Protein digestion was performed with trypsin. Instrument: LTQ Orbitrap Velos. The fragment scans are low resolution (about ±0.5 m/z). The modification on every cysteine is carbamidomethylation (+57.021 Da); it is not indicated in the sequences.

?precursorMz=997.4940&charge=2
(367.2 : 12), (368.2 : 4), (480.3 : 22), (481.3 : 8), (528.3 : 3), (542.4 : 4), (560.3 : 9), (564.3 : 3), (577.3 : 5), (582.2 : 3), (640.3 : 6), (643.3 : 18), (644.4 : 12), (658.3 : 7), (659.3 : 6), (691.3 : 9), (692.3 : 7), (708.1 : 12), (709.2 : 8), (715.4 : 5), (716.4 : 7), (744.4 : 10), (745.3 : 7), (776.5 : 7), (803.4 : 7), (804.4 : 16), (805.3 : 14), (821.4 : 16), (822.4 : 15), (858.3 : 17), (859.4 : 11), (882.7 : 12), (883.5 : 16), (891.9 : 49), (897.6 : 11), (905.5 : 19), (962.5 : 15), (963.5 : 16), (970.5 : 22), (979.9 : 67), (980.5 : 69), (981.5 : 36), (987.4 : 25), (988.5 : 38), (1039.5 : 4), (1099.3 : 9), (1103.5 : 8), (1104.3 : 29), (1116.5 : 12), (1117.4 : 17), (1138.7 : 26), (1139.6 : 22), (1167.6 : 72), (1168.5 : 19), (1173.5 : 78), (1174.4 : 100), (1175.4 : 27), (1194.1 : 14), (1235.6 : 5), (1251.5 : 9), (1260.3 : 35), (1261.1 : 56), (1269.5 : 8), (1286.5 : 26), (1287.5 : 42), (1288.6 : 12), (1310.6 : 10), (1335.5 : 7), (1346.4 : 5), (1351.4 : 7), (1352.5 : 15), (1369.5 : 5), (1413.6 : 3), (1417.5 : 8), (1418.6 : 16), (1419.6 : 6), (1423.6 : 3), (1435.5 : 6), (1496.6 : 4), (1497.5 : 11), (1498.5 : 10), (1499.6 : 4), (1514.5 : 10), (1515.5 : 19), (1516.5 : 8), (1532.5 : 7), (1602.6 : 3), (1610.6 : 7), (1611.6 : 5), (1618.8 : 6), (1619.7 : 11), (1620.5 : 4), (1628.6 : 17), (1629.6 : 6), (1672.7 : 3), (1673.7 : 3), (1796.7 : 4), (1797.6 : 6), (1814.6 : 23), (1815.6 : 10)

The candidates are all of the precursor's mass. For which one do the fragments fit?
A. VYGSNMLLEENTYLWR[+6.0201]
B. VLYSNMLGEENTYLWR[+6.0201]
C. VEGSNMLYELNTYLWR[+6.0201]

The answer is VLYSNMLGEENTYLWR[+6.0201], option B.

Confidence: 99%
Matched peaks:
ion	m/z
y(2)	367.2
y(2) isotope	368.2
y(3)	480.3
y(3) isotope	481.3
b(5)-NH3	560.3
b(5)	577.3
y(4)	643.3
b(6)-NH3	691.3
y(5)	744.4
b(7)-H2O	803.4
b(7)-NH3	804.4
b(7)	821.4
y(6)	858.3
y(6) isotope	859.4
y(7)	987.4
prec-H2O²⁺	988.5
y(8)-NH3	1099.3
y(8)	1116.5
y(9)	1173.5
y(10)-NH3	1269.5
y(10)	1286.5
y(11)	1417.5
b(13)-H2O	1496.6
b(13)-NH3	1497.5
b(13)-NH3 isotope	1498.5
b(13)	1514.5
b(14)-NH3	1610.6
b(14)-NH3 isotope	1611.6
y(13)	1618.8
b(15)-NH3	1796.7